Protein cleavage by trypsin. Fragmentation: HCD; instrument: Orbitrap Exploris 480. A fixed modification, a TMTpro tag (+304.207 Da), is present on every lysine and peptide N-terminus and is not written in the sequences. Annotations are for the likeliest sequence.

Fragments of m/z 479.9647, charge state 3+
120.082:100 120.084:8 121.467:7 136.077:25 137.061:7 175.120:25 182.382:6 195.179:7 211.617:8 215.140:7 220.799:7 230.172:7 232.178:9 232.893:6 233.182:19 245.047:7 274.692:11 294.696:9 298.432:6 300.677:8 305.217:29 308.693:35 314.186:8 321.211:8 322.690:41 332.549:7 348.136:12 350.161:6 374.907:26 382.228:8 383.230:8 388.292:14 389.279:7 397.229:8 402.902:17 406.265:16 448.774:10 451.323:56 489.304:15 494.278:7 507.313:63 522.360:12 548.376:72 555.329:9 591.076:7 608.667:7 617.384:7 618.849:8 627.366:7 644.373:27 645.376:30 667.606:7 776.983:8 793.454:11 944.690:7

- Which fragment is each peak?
  451.32 (y1); 548.38 (y2); 274.69 (y2++); 406.27 (b1); 507.31 (b2); 644.37 (b3); 322.69 (b3++); 489.30 (b2-H2O); 120.08 (immonium F); 305.22 (tag ion)

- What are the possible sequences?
  TTHFVPK 85%

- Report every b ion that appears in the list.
  b1, b2 and b3.

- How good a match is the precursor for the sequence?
  With a calculated m/z of 479.9618, the error comes to +6.0 ppm.